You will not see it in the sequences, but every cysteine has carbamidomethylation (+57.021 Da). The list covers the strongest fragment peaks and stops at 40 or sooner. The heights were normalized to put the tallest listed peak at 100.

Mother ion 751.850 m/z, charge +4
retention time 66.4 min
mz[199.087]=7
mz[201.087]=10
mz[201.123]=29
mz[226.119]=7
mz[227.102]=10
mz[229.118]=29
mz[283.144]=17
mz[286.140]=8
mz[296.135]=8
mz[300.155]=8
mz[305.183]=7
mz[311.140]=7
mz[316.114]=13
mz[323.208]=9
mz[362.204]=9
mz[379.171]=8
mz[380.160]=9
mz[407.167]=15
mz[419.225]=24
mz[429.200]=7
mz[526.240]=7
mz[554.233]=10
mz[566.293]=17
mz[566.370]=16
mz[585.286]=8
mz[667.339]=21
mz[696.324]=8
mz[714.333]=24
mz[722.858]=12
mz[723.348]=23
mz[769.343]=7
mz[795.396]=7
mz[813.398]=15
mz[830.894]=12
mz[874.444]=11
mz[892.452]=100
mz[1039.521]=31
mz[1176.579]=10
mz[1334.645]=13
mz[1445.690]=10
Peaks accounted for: -
Leading candidate: unidentified
Observed mass: 3003.371 Da

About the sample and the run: Digested with trypsin. Recorded with HCD fragmentation (instrument: Q Exactive).